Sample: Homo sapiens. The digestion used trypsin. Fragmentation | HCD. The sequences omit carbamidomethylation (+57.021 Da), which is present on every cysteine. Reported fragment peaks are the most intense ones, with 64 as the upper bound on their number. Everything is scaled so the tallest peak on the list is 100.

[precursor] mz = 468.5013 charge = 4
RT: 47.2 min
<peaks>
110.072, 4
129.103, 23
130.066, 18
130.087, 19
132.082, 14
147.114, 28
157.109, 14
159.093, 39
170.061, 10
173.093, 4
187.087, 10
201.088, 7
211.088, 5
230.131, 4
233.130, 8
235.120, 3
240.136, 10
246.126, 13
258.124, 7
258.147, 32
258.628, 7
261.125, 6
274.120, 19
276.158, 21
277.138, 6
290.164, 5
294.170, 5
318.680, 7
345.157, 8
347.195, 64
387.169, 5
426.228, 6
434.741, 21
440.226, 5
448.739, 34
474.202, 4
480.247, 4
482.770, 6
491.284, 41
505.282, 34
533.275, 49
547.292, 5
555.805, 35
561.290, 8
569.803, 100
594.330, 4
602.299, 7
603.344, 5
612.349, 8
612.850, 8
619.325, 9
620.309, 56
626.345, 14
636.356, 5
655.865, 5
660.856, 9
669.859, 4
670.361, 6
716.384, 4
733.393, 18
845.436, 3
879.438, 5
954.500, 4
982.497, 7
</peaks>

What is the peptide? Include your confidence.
{"RHWRPYLELSWAEK": "confident, 99%"}

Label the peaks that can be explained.
y1 +K at 147.114, y2 +E at 276.158, y3 +A at 347.195, y4 +W at 533.275, y5 +S at 620.309, b2 +RH at 294.170, b3 +W at 480.247, b4 +R at 636.356, b4++ at 318.680, b6++ +PY at 448.739, b7++ +L at 505.282, b8++ +E at 569.803, b9++ +L at 626.345, b10++ +S at 669.859, y1-H2O at 129.103, y1-NH3 at 130.087, y2-H2O at 258.147, y4-NH3++ at 258.628, y5-H2O at 602.299, b4-NH3 at 619.325, b5-NH3 at 716.384, b6-NH3 at 879.438, b6-NH3++ at 440.226, b8-NH3++ at 561.290, b10-H2O++ at 660.856, internal-AE-CO at 173.093, internal-AE at 201.088, internal-WA-CO at 230.131, internal-PY-CO at 233.130, internal-SW-CO at 246.126, internal-WA at 258.124, internal-PY at 261.125, internal-SW at 274.120, internal-SWA at 345.157, internal-WAE at 387.169, internal-SWAE at 474.202, Imm-H at 110.072, Imm-W at 159.093, b10++ isotope at 670.361

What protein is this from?
Protein HEXIM2 (HEXIM2, Q96MH2), residues 100 to 113.

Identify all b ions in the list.
b2, b3, b4, b6, b7, b8, b9 and b10.

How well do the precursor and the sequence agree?
Theory gives m/z 468.4982; the error is then +6.5 ppm.